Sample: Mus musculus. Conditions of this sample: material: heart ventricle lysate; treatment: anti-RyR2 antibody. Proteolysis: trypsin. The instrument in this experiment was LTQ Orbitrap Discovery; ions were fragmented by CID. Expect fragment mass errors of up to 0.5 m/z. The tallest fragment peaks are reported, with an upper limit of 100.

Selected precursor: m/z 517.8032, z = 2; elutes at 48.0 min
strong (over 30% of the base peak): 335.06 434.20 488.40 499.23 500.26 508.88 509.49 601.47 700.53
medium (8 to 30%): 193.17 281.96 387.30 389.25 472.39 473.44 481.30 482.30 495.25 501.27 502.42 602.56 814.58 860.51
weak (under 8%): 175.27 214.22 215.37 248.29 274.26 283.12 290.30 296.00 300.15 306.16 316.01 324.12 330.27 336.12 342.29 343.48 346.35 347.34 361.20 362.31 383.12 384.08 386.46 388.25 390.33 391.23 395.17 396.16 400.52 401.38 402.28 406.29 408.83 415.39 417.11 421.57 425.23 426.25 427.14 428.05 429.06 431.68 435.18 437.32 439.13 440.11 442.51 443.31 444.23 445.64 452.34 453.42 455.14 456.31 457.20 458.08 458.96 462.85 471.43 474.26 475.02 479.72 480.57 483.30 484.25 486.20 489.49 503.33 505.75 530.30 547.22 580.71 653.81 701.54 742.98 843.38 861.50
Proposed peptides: {"[Carbamidomethyl]-YNVLTLVR": "85%", "other": "15%"}
Mods: carbamidomethylation on the N-terminus; Error: -0.2 ppm; Cleavages seen: 7 of 7; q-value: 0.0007; Organism: Mus musculus; Residues whose order the peaks leave open: none
Assigned peaks: 274.26 [y2] | 387.30 [y3] | 488.40 [y4] | 601.47 [y5] | 700.53 [y6] | 814.58 [y7] | 335.06 [b2] | 434.20 [b3] | 860.51 [b7] | 530.30 [b4-NH3] | 193.17 [a1] | 406.29 [a3] | 508.88 [prec-H2O++] | 388.25 [y3 isotope] | 435.18 [b3 isotope] | 489.49 [y4 isotope] | 602.56 [y5 isotope] | 701.54 [y6 isotope] | 861.50 [b7 isotope]